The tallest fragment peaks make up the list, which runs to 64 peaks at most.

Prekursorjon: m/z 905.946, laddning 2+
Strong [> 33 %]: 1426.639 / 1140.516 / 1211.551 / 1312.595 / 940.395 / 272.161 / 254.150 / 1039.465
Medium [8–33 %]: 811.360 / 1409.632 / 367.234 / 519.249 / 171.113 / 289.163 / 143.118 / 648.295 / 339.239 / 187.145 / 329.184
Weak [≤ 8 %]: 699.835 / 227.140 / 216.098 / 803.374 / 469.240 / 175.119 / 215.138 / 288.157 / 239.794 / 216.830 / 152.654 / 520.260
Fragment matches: 175.119 = y1 +R, 289.163 = y2 +N, 519.249 = y4 +TE, 648.295 = y5 +E, 811.360 = y6 +Y, 940.395 = y7 +E, 1039.465 = y8 +V, 1140.516 = y9 +T, 1211.551 = y10 +A, 1312.595 = y11 +T, 1426.639 = y12 +N, 171.113 = b2 +GI, 272.161 = b3 +T, 1409.632 = y12-NH3, 254.150 = b3-H2O, 367.234 = b4-H2O, 143.118 = a2, 187.145 = internal IT-CO, 215.138 = internal IT, 216.098 = internal NT, 329.184 = internal TIN
Call: GITINTATVEYETENR, 99%
Modified residues: none; Molecular formula: C76H123N21O30; Theoretical neutral mass: 1809.8745 Da; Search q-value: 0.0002; Order not shown by the fragments: G1-I2, T13-E14

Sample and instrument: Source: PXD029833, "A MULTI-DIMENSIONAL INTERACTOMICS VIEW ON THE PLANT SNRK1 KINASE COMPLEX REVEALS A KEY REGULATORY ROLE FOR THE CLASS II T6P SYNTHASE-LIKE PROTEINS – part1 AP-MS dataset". The sample material stems from Arabidopsis thaliana. The peptides result from digestion with trypsin.